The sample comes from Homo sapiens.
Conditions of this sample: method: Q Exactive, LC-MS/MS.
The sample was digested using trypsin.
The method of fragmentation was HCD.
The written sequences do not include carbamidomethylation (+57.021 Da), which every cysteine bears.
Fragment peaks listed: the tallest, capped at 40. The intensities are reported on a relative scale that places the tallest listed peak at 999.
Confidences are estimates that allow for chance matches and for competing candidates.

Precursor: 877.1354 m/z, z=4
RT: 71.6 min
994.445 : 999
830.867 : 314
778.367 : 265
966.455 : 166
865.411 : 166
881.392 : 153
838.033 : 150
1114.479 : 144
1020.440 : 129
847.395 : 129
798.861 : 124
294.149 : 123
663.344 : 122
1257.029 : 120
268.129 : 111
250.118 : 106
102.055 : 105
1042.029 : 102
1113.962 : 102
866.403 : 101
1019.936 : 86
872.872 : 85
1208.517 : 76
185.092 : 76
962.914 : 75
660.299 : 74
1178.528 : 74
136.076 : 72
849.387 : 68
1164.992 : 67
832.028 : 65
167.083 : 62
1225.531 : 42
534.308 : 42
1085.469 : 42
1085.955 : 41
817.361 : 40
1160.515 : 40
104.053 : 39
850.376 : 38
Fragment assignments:
imm. E 102.06
imm. M 104.05
imm. Y 136.08
internal PS-H2O 167.08
internal PS 185.09
y2 294.15
b4 534.31
b12-NH3++ 660.30
b5 663.34
b6 778.37
y14++ 830.87
y22+++ 838.03
b7-H2O 847.40
y15-CH4SO++ 849.39
b7 865.41
b15++ 872.87
y15++ 881.39
y16++ 962.91
a8 966.46
b8 994.45
y17++ 1019.94
y17++ isotope 1020.44
y18++ 1085.47
y19++ 1113.96
b10-H2O 1160.52
b10 1178.53
First choice: RITYEDSEPSTGMNYTPSMHQEAQEETVM(ox)K (high, 85%); or something else (very low, 15%)
Error: +0.2 ppm
Backbone bonds with an ion: 13 of 29
Neutral mass: 3504.512 Da
Order taken from the database: R1-Y4, P9-S10, P17-V28, M29-K30